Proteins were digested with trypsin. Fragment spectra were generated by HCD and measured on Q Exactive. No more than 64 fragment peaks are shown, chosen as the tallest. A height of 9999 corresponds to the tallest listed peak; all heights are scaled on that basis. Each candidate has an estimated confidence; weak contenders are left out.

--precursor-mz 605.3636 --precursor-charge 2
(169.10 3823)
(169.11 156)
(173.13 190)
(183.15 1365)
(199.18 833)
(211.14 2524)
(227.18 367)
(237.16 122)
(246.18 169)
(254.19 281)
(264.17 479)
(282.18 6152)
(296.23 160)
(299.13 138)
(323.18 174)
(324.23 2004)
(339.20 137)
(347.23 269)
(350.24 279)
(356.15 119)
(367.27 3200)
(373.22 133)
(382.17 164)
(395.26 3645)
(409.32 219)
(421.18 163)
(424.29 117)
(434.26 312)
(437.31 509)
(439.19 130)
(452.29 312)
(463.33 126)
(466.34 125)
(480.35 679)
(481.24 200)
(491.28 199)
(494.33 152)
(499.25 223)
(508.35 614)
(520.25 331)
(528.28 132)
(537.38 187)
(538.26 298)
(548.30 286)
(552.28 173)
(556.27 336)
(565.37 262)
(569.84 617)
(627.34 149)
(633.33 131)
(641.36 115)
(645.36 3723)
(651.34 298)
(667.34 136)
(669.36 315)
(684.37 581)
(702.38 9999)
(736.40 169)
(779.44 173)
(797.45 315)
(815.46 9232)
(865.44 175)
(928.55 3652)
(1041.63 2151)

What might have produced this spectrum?
APLIIGPGGSTVK (0.99)

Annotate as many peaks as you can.
b2 169.10, int(PL-CO) 183.15, int(LI-CO) 199.18, int(PL) 211.14, int(LI) 227.18, y2 246.18, a3 254.19, b3-H2O 264.17, b3 282.18, int(PGGS) 299.13, y7 2+ 323.18, int(PLI) 324.23, y3 347.23, a4 367.27, b4 395.26, y4 434.26, int(PLII) 437.31, a5 480.35, y5 491.28, int(PLIIG) 494.33, int(PGGSTV) 499.25, b5 508.35, a6 537.38, y6 548.30, b6 565.37, y12 2+ 569.84, y7-H2O 627.34, y7 645.36, y8-H2O 684.37, y8 702.38, y9-H2O 797.45, y9 815.46, y10 928.55, y11 1041.63

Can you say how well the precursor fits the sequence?
m/z (calc) = 605.3637; error = -0.2 ppm.

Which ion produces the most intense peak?
At m/z 702.38 the ion is y8, which denotes the last 8 residues (GPGGSTVK), charge 1+.

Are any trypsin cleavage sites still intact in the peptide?
No missed sites.

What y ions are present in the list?
y2, y3, y4, y5, y6, y7, y8, y9, y10, y11 and y12.